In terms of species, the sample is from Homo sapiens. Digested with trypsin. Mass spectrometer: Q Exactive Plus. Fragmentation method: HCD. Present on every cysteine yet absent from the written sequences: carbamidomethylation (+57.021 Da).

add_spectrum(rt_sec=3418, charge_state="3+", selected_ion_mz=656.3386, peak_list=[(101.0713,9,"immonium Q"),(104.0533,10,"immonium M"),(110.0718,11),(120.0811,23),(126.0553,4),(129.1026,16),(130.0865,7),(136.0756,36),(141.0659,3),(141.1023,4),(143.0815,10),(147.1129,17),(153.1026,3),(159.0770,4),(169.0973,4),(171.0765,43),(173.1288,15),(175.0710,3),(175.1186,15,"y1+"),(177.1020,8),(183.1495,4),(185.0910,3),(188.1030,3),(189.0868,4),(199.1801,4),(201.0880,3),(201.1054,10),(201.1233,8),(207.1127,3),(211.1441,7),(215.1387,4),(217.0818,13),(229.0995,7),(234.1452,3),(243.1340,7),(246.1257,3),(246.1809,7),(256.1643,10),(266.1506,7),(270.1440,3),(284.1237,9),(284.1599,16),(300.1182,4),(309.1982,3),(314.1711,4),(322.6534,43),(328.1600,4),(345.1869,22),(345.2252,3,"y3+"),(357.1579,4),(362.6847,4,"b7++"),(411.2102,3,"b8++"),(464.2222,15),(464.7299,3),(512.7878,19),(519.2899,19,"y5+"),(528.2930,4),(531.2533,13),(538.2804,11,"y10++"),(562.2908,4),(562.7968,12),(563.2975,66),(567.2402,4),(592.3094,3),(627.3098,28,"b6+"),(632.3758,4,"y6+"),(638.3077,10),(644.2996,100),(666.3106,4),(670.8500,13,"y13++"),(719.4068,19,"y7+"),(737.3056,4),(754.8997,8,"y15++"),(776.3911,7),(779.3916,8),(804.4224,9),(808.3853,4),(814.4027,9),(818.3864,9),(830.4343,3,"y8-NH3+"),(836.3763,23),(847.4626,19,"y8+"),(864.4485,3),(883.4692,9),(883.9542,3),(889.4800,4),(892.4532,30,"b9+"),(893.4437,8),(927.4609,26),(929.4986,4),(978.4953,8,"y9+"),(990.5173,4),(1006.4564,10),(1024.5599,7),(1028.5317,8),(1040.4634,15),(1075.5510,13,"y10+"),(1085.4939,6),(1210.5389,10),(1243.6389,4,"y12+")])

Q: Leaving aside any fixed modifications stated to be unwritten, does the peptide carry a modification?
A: No modification to report.

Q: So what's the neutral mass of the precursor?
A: 1965.994 Da, the result of (m/z minus 1.00728) times 3.

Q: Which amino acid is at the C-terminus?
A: Arginine, symbol R.

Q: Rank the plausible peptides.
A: KENSPAPPAPMQSISSGIR - 99%

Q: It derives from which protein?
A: Transmembrane protein 184A (TMEM184A, Q6ZMB5), residues 333 to 351.

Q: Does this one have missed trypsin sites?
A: The sequence shows 1: after K1.